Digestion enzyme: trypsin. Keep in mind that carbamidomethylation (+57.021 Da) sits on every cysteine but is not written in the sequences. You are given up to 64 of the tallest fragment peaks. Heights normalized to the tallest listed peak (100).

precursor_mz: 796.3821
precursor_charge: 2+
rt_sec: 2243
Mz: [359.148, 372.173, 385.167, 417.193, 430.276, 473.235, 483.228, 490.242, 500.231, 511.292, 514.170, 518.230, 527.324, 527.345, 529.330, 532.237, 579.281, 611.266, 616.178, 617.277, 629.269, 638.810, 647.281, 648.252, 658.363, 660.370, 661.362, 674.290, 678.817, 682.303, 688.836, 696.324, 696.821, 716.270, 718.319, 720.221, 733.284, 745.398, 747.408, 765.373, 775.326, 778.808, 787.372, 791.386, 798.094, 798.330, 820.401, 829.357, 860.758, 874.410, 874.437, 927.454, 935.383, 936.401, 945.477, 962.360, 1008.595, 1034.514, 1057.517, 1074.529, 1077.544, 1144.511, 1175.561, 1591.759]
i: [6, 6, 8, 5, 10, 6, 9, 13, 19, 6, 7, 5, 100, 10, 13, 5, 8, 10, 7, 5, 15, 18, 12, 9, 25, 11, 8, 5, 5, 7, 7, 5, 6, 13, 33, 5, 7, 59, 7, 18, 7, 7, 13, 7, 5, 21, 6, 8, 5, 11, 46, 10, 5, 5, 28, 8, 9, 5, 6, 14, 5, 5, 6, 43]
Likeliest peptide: SIDTTEAESMPGVVR
P(correct): 0.99
PTMs: none; Calculated monoisotopic mass: 1590.7559 Da; Precursor mass error: -3.9 ppm; Backbone bonds with an ion: 10 of 14; Observed mass: 1590.750 Da; Termini: one end was not made by the enzyme; Order not fixed by the main ion series: S1-I2, G12-R15
Ions assigned: 430.276: y4; 527.324: y5; 658.363: y6; 745.398: y7; 874.437: y8; 945.477: y9; 473.235: y9²⁺; 1074.529: y10; 1175.561: y11; 638.810: y12²⁺; 696.324: y13²⁺; 417.193: b4; 647.281: b6; 718.319: b7; 927.454: y9-H2O; 579.281: y11-H2O²⁺; 500.231: b5-H2O; 629.269: b6-H2O; 829.357: b8-H2O; 787.372: prec-H2O²⁺; 1591.759: prec; 696.821: y13²⁺ M+1